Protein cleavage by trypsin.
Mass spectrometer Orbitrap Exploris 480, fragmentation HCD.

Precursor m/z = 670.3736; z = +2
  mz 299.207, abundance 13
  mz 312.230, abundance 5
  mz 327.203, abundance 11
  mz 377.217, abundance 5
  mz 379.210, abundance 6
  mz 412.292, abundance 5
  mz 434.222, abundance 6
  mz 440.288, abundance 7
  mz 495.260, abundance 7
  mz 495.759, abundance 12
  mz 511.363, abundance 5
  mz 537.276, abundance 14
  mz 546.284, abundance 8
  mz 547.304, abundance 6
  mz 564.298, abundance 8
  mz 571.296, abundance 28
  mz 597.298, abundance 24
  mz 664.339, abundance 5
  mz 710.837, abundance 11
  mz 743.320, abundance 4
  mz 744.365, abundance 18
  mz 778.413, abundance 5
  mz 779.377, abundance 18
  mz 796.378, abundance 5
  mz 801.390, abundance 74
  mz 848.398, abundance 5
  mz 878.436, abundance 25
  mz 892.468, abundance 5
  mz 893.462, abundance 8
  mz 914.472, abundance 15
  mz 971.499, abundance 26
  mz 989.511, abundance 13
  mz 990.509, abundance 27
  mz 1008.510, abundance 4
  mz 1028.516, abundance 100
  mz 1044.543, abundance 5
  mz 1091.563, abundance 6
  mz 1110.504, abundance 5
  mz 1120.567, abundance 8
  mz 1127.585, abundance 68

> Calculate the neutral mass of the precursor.
The expression (m/z − 1.00728) × 2 evaluates to 1338.733 Da.

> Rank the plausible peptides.
VLVGGLGFGYTTR
Match confidence: 0.99

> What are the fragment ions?
312.230 → b3
327.203 → int LVGG
377.217 → y3
564.298 → y11²⁺
597.298 → y5
744.365 → y6
801.390 → y7
914.472 → y8
971.499 → y9
1028.516 → y10
1127.585 → y11

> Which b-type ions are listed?
b3.